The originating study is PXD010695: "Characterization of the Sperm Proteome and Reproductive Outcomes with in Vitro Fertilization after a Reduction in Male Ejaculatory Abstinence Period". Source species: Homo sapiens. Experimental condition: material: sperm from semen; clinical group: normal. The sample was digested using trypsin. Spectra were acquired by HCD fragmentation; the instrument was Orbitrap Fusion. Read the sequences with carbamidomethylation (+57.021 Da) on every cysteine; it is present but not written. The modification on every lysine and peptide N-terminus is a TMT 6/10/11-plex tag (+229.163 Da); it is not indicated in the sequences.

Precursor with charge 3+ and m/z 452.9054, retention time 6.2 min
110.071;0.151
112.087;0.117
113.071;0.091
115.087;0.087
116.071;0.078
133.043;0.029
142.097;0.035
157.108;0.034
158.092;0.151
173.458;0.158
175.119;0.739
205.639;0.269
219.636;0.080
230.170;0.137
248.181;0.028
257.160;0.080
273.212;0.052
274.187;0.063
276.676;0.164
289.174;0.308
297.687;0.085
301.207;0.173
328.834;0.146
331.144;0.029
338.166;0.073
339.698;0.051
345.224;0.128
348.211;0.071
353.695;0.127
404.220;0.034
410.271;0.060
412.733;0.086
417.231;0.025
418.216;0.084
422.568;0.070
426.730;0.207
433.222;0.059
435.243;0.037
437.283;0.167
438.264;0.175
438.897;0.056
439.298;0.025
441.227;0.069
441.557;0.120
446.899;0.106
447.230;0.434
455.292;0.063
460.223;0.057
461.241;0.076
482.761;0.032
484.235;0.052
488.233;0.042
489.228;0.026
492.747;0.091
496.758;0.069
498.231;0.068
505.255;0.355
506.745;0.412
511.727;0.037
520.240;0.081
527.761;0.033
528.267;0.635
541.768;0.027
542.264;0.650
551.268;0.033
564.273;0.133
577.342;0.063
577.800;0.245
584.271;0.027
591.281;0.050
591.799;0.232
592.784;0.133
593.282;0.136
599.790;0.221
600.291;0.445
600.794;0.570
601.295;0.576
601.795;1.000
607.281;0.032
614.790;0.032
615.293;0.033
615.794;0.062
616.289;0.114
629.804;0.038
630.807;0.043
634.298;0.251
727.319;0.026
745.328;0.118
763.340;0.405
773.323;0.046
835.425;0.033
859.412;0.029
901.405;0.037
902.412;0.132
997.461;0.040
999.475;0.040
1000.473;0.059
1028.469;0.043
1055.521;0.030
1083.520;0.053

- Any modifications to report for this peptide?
  No, nothing to report.

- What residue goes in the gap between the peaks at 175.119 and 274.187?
  Observed difference: 99.068. Matching residue: valine (V). Residue mass: 99.068.

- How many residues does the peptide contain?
  The peptide has 9 residues.

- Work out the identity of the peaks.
  175.119 is y1, 274.187 is y2, 345.224 is y3, 505.255 is y4, 634.298 is y5, 763.340 is y6, 460.223 is y7²⁺, 301.207 is b1, 438.264 is b2, 219.636 is b2²⁺, 297.687 is b3²⁺, 426.730 is b5²⁺, 506.745 is b6²⁺, 1083.520 is b7, 542.264 is b7²⁺, 591.799 is b8²⁺, 157.108 is y1-H2O, 158.092 is y1-NH3, 257.160 is y2-NH3, 488.233 is y4-NH3, 616.289 is y5-H2O, 745.328 is y6-H2O, 902.412 is y7-NH3, 520.240 is y8-NH3²⁺, 577.342 is b3-NH3, 289.174 is b3-NH3²⁺, 353.695 is b4-NH3²⁺, 835.425 is b5-NH3, 418.216 is b5-NH3²⁺, 498.231 is b6-NH3²⁺, 273.212 is a1, 410.271 is a2, 1055.521 is a7, 446.899 is precursor-H2O³⁺, 447.230 is precursor-NH3³⁺, 331.144 is internal-CAV, 110.071 is Imm-H, 112.087 is Imm-R-NH3, 133.043 is Imm-C(cam), 230.170 is tag ion

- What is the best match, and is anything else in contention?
  AHREECAVR
Confidence: 99%

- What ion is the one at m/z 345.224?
  The ion observed at m/z 345.224 is y3. It represents the last 3 residues (AVR), charge 1+.